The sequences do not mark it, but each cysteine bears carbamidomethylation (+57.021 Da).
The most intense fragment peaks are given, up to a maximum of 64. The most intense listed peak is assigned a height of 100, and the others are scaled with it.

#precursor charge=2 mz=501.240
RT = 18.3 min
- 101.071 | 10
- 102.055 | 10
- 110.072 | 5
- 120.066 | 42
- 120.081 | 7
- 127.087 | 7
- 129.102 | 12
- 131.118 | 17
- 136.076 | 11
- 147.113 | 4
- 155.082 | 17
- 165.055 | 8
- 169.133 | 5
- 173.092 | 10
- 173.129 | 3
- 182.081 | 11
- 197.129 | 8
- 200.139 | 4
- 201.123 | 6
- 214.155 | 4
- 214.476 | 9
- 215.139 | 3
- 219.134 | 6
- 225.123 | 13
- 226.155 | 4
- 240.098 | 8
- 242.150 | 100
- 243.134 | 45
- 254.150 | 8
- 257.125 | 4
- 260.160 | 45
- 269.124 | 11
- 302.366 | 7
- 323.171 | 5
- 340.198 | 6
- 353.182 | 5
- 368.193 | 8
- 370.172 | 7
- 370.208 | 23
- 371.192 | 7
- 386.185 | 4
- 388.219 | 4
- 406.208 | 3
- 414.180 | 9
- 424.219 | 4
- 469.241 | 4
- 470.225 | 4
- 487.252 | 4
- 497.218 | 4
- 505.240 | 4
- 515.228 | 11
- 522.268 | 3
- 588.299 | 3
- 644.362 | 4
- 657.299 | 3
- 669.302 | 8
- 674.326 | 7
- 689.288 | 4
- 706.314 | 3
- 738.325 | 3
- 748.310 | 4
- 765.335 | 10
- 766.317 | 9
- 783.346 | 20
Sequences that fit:
  GPVCTPGNVT [99%]
Chemical formula: C41H68N12O15S
Theoretical neutral mass: 1000.4648 Da
Explained intensity: 33%
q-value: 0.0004
Cleavage: one end was not made by the enzyme
Residues the ladder does not order: G1-P2, P6-G7
What each peak is: 120.066 y1+ | 219.134 y2+ | 487.252 y5+ | 588.299 y6+ | 155.082 b2+ | 254.150 b3+ | 414.180 b4+ | 515.228 b5+ | 669.302 b7+ | 783.346 b8+ | 102.055 y1-H2O+ | 201.123 y2-H2O+ | 469.241 y5-H2O+ | 470.225 y5-NH3+ | 497.218 b5-H2O+ | 765.335 b8-H2O+ | 766.317 b8-NH3+ | 127.087 a2+ | 226.155 a3+ | 386.185 a4+ | 269.124 PGN internal | 368.193 PGNV internal | 370.172 TPGN internal

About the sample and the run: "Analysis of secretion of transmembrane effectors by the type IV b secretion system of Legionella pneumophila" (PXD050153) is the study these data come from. Species: Legionella pneumophila. Proteins were digested with trypsin. Setup: Q Exactive, HCD.